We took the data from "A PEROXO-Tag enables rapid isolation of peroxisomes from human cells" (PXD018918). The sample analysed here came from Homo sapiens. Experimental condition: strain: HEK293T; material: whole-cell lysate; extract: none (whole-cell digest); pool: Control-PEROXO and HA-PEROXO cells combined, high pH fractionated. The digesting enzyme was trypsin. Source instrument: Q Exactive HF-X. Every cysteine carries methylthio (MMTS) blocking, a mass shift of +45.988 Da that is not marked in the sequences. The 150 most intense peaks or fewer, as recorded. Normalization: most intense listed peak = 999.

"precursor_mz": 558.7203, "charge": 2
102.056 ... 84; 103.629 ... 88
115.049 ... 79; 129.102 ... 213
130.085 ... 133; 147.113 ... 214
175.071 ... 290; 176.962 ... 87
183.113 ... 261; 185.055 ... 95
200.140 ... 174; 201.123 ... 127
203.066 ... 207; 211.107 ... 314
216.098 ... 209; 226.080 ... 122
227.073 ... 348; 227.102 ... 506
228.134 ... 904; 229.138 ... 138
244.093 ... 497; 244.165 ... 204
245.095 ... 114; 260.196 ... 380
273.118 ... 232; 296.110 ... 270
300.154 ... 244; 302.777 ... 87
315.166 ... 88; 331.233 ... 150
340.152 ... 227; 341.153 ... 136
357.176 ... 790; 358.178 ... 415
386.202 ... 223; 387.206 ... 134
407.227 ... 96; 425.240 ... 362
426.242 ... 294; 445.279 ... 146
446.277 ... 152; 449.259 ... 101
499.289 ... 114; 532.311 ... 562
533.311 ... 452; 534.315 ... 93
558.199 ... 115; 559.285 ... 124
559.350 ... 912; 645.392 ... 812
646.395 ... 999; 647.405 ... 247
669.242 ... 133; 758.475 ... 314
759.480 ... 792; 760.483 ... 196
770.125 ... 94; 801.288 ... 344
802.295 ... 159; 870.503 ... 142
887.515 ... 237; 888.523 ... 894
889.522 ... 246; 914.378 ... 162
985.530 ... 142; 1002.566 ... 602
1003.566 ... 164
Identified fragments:
  147.113 y1 +K
  296.110 y2 +C
  801.288 y6
  914.378 y7 +L
  203.066 b2 +DS
  129.102 y1-18
  130.085 y1-17
  669.242 y5-17
  185.055 b2-18
  175.071 a2
  802.295 y6 13C
Peptide call: DSLDQFDCK
Match confidence: high, 90%
Chemical formula: C45H69N11O18S2; Theoretical neutral mass: 1115.4263 Da; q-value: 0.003; Protein: Exportin-5 (XPO5, Q9HAV4); Protein positions: 1124-1132; Neutral mass: 1115.426 Da